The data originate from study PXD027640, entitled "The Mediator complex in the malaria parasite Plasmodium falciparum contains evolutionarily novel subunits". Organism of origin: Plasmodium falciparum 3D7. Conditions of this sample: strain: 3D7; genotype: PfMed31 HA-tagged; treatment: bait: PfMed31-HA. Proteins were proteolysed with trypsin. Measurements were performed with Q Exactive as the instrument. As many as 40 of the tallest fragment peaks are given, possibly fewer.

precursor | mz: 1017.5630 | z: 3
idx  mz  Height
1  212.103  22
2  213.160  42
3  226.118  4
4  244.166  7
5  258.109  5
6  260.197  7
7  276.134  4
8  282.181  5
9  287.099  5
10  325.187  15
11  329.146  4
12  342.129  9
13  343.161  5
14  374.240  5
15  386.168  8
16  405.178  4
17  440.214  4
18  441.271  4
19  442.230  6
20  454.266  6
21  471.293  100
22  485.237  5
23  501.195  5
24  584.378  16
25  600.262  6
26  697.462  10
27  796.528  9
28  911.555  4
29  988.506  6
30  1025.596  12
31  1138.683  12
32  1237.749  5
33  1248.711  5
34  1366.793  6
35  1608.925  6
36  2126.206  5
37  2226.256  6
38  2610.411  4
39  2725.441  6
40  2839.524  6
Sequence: VLLDN(+0.98)GNVVFQELNKEVINDVLLPNIK 80%; else VLLDNGN(+0.98)VVFQELNKEVINDVLLPNIK 15%
Taxon: Plasmodium falciparum
Fragment ions (first sequence): 260.197 is y2 | 374.240 is y3 | 471.293 is y4 | 584.378 is y5 | 697.462 is y6 | 796.528 is y7 | 911.555 is y8 | 1025.596 is y9 | 1138.683 is y10 | 1237.749 is y11 | 1366.793 is y12 | 1608.925 is y14 | 2610.411 is y23 | 2725.441 is y24 | 213.160 is b2 | 441.271 is b4 | 454.266 is y4-NH3 | 212.103 is int. PN | 258.109 is int. QE | 276.134 is int. FQ | 287.099 is int. N(+0.98)GN | 325.187 is int. LPN | 329.146 is int. NDV | 343.161 is int. IND | 386.168 is int. N(+0.98)GNV | 405.178 is int. FQE | 442.230 is int. VIND | 485.237 is int. QELN